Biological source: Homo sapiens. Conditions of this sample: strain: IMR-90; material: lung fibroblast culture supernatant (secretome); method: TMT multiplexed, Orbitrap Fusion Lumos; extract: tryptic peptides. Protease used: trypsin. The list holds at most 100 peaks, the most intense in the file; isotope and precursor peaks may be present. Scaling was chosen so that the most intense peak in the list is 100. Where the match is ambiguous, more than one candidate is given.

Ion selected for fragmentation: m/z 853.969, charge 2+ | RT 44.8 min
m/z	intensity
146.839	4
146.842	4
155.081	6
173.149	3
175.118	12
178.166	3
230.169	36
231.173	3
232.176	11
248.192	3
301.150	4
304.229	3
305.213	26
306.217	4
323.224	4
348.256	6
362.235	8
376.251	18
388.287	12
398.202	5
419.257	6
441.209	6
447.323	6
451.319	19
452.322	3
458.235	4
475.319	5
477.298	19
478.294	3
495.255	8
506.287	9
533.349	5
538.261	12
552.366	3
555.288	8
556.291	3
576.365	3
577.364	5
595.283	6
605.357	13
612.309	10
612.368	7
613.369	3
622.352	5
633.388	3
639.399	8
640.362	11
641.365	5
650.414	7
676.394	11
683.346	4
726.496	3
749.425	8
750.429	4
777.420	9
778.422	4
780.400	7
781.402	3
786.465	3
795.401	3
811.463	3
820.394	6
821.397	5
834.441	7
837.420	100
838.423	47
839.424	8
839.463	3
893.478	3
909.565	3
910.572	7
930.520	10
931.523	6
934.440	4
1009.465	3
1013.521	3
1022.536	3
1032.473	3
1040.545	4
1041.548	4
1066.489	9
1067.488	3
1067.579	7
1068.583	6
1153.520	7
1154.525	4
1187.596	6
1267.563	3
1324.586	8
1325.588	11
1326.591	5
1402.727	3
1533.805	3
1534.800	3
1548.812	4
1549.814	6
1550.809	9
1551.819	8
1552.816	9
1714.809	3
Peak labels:
y1+: 451.32
y2+: 552.37
y3+: 639.40
y4+: 786.47
y6+: 930.52
y7+: 1067.58
b1+: 376.25
b2+: 477.30
b3+: 640.36
b4+: 777.42
b5+: 834.44
b3-H2O+: 622.35
a1+: 348.26
a3+: 612.37
a4+: 749.43
cleaved tag: 305.21
cleaved tag M+1: 306.22
y1+ M+1: 452.32
a3+ M+1: 613.37
b3+ M+1: 641.37
a4+ M+1: 750.43
b4+ M+1: 778.42
y6+ M+1: 931.52
y7+ M+1: 1068.58
Peptide candidates: {"(tmtpro)-ATYHGSFSTK(tmtpro)": "99%"}
Cleavages seen: 9 of 9; Observed mass: 1705.923 Da; Order not fixed by the main ion series: none